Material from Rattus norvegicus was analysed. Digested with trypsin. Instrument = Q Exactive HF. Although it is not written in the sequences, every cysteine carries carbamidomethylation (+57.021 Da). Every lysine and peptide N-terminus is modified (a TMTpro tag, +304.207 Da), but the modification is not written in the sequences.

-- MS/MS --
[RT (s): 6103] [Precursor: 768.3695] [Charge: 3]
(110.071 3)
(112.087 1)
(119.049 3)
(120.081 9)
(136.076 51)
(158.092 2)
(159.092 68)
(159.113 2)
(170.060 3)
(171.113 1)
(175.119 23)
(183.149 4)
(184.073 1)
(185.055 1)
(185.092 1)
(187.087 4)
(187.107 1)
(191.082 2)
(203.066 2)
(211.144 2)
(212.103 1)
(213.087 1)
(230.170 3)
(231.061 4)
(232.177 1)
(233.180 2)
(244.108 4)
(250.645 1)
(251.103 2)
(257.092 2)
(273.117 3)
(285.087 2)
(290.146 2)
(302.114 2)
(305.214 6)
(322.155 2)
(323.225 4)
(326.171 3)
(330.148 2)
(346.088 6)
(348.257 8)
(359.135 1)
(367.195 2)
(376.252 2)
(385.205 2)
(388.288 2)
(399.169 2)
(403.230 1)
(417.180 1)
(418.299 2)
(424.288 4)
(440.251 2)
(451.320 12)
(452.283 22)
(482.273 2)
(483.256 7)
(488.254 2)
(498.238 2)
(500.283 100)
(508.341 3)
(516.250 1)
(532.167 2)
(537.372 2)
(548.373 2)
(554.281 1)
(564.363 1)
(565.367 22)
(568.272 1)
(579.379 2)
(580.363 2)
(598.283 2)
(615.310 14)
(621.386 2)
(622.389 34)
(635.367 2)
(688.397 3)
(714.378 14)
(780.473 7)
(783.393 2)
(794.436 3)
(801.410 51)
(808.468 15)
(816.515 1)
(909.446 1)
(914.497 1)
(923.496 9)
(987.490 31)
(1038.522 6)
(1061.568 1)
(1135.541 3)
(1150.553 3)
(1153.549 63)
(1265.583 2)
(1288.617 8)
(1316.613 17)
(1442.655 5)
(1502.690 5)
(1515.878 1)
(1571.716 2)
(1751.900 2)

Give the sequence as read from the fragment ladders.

The neutral mass is 2302.087 Da for the 3+ precursor at m/z 768.3695.

Series: y; read from: C-terminus; start: water plus a proton (19.018):
y1 175.119: +156.101 = R
y2 290.146: +115.027 = D
y3 403.230: +113.084 = L/I
y4 500.283: +97.053 = P
y5 615.310: +115.027 = D
y6 714.378: +99.068 = V
y7 801.410: +87.032 = S
y8 987.490: +186.080 = W
y9 1150.553: +163.063 = Y
y10 1265.583: +115.030 = D
MH+ minus the last y ion: 1037.51 = a stretch that the mass alone does not identify

Stepping through the b ions from the N-terminus, beginning from a proton (1.007):
b1 452.283: +451.276 = F with the terminal +304.21
b2 565.367: +113.084 = L/I
b3 622.389: +57.022 = G
b4 808.468: +186.079 = W
b5 923.496: +115.028 = D
b6 1038.522: +115.026 = D
b7 1153.549: +115.027 = D
b8 1316.613: +163.064 = Y
b9 1502.690: +186.077 = W

Result: FLGWDDDYWSVDPLDR, 2302.087 Da (calculated). The masses do not tell L from I, so that choice is not read from the ladders.

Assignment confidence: high
Fragment assignments: 112.087 (imm(R-NH3)); 120.081 (imm(F)); 136.076 (imm(Y)); 158.092 (y1-NH3); 159.092 (imm(W)); 159.113 (SV-CO internal); 171.113 (LG internal); 175.119 (y1); 183.149 (PL-CO internal); 185.092 (DP-CO internal); 187.107 (SV internal); 203.066 (DD-CO internal); 211.144 (PL internal); 213.087 (DP internal); 231.061 (DD internal); 244.108 (GW internal); 250.645 (y4^2+); 273.117 (y2-NH3); 290.146 (y2); 302.114 (WD internal); 305.214 (cleaved tag); 326.171 (DPL internal); 346.088 (DDD internal); 359.135 (GWD internal); 403.230 (y3); 424.288 (a1); 452.283 (b1); 482.273 (y4-H2O); 483.256 (y4-NH3); 500.283 (y4); 532.167 (WDDD internal); 537.372 (a2); 565.367 (b2); 598.283 (y5-NH3); 615.310 (y5); 622.389 (b3); 714.378 (y6); 780.473 (a4); 783.393 (y7-H2O); 801.410 (y7); 808.468 (b4); 923.496 (b5); 987.490 (y8); 1038.522 (b6); 1135.541 (b7-H2O); 1150.553 (y9); 1153.549 (b7); 1265.583 (y10); 1288.617 (a8); 1316.613 (b8); 1502.690 (b9); 1571.716 (b10-H2O)